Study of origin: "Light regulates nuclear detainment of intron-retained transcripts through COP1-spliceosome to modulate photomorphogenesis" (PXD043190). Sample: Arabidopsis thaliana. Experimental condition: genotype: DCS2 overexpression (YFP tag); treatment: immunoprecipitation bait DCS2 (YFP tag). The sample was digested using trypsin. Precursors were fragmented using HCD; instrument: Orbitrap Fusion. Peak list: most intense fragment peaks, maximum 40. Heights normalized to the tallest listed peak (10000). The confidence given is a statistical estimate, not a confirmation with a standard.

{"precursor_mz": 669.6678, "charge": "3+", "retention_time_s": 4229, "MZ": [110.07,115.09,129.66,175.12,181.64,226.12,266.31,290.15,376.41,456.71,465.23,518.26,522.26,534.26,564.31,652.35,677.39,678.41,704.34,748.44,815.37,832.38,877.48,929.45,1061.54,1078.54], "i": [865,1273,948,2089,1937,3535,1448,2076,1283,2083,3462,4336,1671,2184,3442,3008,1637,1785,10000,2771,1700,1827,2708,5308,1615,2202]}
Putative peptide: ILEHALAESNPQWVEDR, 99%
Molecular formula: C88H135N25O29 | Calculated mass: 2005.9858 Da | Precursor mass error: -2.1 ppm | Bond coverage: 10 of 16 | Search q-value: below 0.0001 | Neutral mass: 2005.982 Da
Interpreted peaks:
110.07  H immonium
175.12  y1+
226.12  internal PQ
290.15  y2+
456.71  y7-NH3++
465.23  y7++
518.26  y4+
564.31  b5+
652.35  b12++
677.39  b6+
704.34  y5+
748.44  b7+
815.37  y6-NH3+
832.38  y6+
877.48  b8+
929.45  y7+
1061.54  b10-NH3+
1078.54  b10+